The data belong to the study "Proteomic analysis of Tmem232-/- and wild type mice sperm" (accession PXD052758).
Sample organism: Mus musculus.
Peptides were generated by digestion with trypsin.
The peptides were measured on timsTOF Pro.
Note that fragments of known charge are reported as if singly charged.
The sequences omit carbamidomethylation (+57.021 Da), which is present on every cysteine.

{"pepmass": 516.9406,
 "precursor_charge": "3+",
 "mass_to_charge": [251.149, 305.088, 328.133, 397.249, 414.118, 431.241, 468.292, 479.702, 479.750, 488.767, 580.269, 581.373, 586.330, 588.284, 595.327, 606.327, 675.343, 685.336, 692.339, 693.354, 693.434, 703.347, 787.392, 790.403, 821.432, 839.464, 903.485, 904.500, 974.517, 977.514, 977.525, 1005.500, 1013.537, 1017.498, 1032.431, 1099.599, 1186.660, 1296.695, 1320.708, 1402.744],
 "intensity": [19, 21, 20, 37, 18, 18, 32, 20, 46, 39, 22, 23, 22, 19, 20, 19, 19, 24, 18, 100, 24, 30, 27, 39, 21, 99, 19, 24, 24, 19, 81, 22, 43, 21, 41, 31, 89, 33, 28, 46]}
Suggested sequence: FSQPLHEEIALHK [almost certain, 99%]
Precursor mass error: -6.2 ppm; Explained intensity: 39%; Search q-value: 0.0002; Protein match: Mitogen-activated protein kinase kinase kinase 6 (Map3k6, Q9WTR2); Taxon: Mus musculus
Fragment matches:
397.249 y3
468.292 y4
479.750 y8-18^2
488.767 y8^2
581.373 y5
692.339 b6-18
693.354 b12-17^2
839.464 y7
1186.660 y10
1296.695 y11-18